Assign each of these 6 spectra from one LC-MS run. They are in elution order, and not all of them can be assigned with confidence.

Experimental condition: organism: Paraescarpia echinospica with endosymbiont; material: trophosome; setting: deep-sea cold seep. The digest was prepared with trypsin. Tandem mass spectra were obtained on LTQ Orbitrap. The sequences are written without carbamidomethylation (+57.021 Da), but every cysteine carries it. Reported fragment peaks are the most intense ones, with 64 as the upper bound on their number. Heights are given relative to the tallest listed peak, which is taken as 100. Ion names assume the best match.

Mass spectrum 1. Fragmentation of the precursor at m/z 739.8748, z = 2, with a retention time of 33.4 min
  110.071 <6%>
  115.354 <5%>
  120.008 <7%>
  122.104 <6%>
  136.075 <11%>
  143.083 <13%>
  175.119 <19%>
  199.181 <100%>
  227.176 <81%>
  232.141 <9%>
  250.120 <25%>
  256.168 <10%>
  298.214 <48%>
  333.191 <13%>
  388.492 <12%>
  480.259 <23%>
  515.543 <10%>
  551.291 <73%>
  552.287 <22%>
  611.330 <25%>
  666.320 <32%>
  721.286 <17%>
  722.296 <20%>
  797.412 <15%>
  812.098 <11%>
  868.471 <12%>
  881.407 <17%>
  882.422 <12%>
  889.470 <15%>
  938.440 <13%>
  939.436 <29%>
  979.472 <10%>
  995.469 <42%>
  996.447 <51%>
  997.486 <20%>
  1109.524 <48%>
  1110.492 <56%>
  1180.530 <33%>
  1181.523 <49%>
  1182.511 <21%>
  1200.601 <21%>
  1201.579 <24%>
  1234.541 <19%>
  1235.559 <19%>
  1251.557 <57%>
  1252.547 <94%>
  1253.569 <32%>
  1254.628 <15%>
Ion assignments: y1 +R 175.119, y2 +G 232.141, y3 +T 333.191, y4 +F 480.259, y5 +A 551.291, y8 +SEN 881.407, y9 +G 938.440, y10 +G 995.469, y11 +N[Deamidated] 1110.492, y12 +A 1181.523, y13 +A 1252.547, b2 +II 227.176, b3 +A 298.214, y13-H2O 1234.541, a2 199.181, internal-AA 143.083, internal-IAA 256.168
Putative peptide: IIAAN[Deamidated]GGSENAFTGR
Confidence in the match: fair, 80%
Alternative assignments: IIAANGGSEN[Deamidated]AFTGR, speculative, 5%

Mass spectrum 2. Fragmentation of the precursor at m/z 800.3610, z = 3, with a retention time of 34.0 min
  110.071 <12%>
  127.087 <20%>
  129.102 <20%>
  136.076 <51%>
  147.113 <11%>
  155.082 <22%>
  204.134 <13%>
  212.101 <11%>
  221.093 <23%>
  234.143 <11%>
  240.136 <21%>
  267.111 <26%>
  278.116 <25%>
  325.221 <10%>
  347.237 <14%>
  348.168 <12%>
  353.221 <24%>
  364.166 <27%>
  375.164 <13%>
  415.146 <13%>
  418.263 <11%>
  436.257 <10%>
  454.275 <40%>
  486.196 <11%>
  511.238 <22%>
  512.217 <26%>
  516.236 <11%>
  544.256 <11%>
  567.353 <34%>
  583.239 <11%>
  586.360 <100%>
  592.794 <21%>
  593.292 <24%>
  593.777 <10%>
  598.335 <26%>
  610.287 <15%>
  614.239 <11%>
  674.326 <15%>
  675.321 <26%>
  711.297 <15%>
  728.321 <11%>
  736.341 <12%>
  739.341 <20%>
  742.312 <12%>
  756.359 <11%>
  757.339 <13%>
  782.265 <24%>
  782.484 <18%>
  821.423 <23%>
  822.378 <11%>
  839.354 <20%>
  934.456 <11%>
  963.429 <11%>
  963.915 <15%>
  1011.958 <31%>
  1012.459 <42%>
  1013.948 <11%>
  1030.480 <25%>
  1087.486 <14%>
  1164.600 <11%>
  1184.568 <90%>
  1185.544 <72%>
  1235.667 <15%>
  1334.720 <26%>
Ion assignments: y1 +K 147.113, y2 +G 204.134, y3 +C 364.166, y4 +F 511.238, y6 +EV 739.341, y9 +PGH 1030.480, y10 +G 1087.486, y10^2 544.256, y11 +P 1184.568, y14^2 +AQQ 756.359, y18^2 963.429, y19^2 +P 1011.958, b2 +YG 221.093, b3 +G 278.116, b4 +P 375.164, y1-H2O 129.102, y9-H2O 1012.459, internal-PDSD 415.146, internal-PPDSDA 583.239, imm H 110.071, imm Y 136.076
Putative peptide: YGGPPPDSDAQQPGPGHEVFCGK via the M+2 peak
Confidence in the match: firm, 99%
Theoretical neutral mass: 2396.0492 Da

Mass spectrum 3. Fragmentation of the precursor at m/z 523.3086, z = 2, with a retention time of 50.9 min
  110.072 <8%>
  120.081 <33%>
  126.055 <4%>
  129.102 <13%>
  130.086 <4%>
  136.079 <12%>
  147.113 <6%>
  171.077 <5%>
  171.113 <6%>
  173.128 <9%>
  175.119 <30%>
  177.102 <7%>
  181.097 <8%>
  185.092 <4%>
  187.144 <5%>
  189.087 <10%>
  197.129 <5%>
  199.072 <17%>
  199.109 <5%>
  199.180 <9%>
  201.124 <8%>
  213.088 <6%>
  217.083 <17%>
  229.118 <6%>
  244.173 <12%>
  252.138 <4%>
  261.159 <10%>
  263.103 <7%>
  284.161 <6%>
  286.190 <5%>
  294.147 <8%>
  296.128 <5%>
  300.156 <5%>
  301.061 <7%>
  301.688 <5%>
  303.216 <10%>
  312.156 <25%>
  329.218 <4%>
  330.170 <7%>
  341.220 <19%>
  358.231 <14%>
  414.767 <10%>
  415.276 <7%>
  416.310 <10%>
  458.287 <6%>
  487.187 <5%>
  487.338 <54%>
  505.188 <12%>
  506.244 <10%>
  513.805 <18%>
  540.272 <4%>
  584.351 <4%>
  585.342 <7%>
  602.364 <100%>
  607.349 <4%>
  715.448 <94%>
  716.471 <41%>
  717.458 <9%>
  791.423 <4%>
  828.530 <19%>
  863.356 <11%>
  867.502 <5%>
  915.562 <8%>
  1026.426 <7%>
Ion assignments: y1 +R 175.119, y2 +K 303.216, y4 +AL 487.338, y4^2 244.173, y5 +D 602.364, y5^2 301.688, y6 +L 715.448, y6^2 358.231, y7 +I 828.530, y7^2 414.767, y8 +S 915.562, y8^2 458.287, b2 +ES 217.083, b3 +I 330.170, y2-NH3 286.190, y5-H2O 584.351, y5-NH3 585.342, b2-H2O 199.072, b3-H2O 312.156, b5-H2O 540.272, a2 189.087, prec-H2O^2 513.805, internal-SI-CO 173.128, internal-SI 201.124, internal-LD 229.118, internal-LDA 300.156
Putative peptide: ESILDALKR via the M+1 peak
Confidence in the match: firm, 99%
Theoretical neutral mass: 1043.5975 Da
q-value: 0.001

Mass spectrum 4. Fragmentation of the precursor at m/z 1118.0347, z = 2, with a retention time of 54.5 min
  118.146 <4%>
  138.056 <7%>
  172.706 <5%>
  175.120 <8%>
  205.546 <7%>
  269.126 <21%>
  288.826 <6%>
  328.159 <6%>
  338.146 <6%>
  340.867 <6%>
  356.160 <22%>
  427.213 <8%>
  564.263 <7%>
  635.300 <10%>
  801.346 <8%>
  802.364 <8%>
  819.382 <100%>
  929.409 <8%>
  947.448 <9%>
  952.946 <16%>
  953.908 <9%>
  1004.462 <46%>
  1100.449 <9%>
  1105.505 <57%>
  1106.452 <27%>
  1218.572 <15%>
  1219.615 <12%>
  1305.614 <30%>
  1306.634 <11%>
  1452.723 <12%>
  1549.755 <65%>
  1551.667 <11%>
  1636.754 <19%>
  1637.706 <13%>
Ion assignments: y1 +R 175.120, y5 564.263, y6 +A 635.300, y8 +PS 819.382, y9 +Q 947.448, y10 +G 1004.462, y11 +T 1105.505, y12 +L 1218.572, y13 +S 1305.614, y15 +PF 1549.755, y16 +S 1636.754, y19^2 +PGN 952.946, b4 427.213, y8-NH3 802.364, y9-H2O 929.409, internal-PGN 269.126, internal-PGNS 356.160
Putative peptide: ISEPGNSPFSLTGQPSACGTAR via the M+1 peak
Confidence in the match: firm, 99%
Theoretical neutral mass: 2233.0433 Da
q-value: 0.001

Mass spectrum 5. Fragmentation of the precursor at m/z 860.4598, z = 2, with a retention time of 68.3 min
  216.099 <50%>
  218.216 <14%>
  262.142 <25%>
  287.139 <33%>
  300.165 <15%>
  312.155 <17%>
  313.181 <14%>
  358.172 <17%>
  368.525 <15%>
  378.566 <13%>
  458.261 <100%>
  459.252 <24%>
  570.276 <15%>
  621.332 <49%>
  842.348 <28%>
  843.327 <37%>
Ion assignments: y2 +DK 262.142, y4 +PV 458.261, y5 +Y 621.332, b2 +NT 216.099, b3 +A 287.139, b4 +A 358.172
Putative peptide: NTAAETVAQIVYPVDK via the M+1 peak
Confidence in the match: good, 90%
Theoretical neutral mass: 1717.8887 Da
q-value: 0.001

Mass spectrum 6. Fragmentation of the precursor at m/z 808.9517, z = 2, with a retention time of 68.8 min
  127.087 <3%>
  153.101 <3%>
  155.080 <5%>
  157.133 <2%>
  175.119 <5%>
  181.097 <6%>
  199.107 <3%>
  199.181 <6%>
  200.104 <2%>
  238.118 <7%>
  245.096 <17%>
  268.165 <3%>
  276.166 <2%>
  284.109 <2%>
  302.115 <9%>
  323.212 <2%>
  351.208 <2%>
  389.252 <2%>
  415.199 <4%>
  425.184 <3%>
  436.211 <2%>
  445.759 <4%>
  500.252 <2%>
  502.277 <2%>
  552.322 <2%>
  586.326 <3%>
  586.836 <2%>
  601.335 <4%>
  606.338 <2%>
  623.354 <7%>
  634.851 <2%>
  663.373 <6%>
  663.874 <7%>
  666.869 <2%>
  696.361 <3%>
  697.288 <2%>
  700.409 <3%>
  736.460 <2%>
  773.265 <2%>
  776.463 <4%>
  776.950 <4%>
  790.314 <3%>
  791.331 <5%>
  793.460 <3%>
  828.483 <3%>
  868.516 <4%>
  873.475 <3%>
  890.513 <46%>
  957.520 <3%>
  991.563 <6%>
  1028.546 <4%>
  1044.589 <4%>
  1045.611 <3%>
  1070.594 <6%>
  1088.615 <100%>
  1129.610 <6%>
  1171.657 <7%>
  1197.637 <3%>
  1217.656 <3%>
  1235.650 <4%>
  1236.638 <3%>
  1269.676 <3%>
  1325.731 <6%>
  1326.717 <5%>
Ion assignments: y1 +R 175.119, y2 +T 276.166, y3 +L 389.252, y4 +Y 552.322, y5 +A 623.354, y7 +GI 793.460, y8 +P 890.513, y8^2 445.759, y9 +T 991.563, y10 +P 1088.615, y11 +M[Oxidation] 1235.650, y10-H2O 1070.594, y11-CH4SO 1171.657, y13-CH4SO 1325.731, a2 199.181, internal-GP-CO 127.087, internal-GP 155.080, internal-PT-H2O 181.097, internal-PT 199.107, internal-PM[Oxidation] 245.096, internal-LGP 268.165
Putative peptide: LLGPM[Oxidation]PTPGIAYLTR via the M+1 peak
Confidence in the match: firm, 99%
Theoretical neutral mass: 1614.8803 Da
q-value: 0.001